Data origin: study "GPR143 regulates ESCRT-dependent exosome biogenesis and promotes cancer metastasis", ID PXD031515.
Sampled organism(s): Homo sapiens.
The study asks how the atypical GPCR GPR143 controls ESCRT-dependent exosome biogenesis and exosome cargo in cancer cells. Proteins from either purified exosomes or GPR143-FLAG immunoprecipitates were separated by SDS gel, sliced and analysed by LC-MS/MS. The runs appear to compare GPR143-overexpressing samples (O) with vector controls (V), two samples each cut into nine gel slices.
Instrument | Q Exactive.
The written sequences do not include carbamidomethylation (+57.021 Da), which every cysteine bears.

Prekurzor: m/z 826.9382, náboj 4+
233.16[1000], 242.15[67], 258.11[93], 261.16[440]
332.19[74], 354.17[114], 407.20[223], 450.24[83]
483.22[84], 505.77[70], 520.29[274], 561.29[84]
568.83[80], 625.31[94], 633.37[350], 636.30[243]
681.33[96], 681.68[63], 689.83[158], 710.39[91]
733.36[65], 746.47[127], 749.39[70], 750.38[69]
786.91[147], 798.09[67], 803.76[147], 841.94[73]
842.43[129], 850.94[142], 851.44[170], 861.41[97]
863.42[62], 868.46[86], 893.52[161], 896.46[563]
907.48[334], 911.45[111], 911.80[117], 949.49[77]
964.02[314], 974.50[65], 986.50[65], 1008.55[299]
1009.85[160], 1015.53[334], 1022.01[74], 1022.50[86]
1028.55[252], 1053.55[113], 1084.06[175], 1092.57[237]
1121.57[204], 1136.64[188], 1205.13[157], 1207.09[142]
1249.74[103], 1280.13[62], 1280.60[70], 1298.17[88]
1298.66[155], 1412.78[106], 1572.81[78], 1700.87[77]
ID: FLAQLHGEPQQELLQCYLKDFILLTMR
How sure: confident, 99%
Mods: only the fixed ones | Chemical formula: C151H238N38O41S2 | Calculated mass: 3303.7148 Da | Precursor mass error: +2.7 ppm | Bonds covered: 19 of 26 | Protein's organism: Homo sapiens
Fragment ions: 233.16 (a2), 242.15 (int QL), 258.11 (int QE), 261.16 (b2), 332.19 (b3), 354.17 (int PQQ), 407.20 (y3), 450.24 (int AQLH), 483.22 (int EPQQ), 520.29 (y4), 561.29 (b10(2+)), 568.83 (y9(2+)), 633.37 (y5), 689.83 (b12(2+)), 710.39 (b6), 750.38 (b7-NH3), 786.91 (y12(2+)), 803.76 (y19(3+)), 841.94 (y13-H2O(2+)), 842.43 (y13-NH3(2+)), 850.94 (y13(2+)), 851.44 (y13(2+) M+1), 868.46 (a8), 893.52 (y7), 896.46 (b8), 907.48 (y14(2+)), 911.45 (y22(3+)), 911.80 (y22(3+) M+1), 964.02 (y15(2+)), 1008.55 (y8), 1015.53 (y25(3+)), 1028.55 (y16(2+)), 1084.06 (y17-NH3(2+)), 1092.57 (y17(2+)), 1121.57 (b10), 1136.64 (y9), 1205.13 (y19(2+)), 1280.13 (b21(2+)), 1298.17 (y21(2+)), 1298.66 (y21(2+) M+1), 1412.78 (y11), 1572.81 (y12), 1700.87 (y13)